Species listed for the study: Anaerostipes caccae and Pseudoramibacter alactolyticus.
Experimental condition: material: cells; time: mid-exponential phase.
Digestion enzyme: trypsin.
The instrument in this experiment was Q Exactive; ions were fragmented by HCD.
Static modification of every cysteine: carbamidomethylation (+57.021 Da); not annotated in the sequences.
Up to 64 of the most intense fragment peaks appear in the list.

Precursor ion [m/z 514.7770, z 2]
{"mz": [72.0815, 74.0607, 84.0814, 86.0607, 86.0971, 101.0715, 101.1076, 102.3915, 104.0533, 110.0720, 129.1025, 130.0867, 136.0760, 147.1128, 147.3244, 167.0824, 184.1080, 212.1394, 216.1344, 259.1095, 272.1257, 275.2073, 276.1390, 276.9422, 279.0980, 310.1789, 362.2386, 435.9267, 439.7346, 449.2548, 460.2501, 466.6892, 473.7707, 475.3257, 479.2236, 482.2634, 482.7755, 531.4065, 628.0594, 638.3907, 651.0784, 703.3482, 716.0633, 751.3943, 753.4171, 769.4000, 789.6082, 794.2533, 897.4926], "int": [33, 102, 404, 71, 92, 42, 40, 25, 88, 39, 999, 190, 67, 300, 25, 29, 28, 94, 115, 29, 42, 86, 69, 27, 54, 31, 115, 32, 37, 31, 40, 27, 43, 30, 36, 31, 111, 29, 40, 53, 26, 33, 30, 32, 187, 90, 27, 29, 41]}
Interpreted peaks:
immonium K-17 84.0814
immonium L/I 86.0971
immonium K 101.1076
immonium M 104.0533
y1-18 129.1025
y1-17 130.0867
immonium Y 136.0760
y1 147.1128
b2-64 212.1394
b2-17 259.1095
y2 275.2073
b2 276.1390
y3 362.2386
y4 475.3257
precursor-64(2+) 482.7755
y5 638.3907
y6 753.4171
Plausible peptides:
1. M(ox)KDYLSKK - 0.99
Formula: C45H77N11O14S | Matched intensity: 69% | Backbone bonds with an ion: 6 of 7 | Source protein: Pyruvate:ferredoxin oxidoreductase (nifJ, B0MBA7) | Neutral mass: 1027.539 Da | Residues whose order the peaks leave open: M1-K2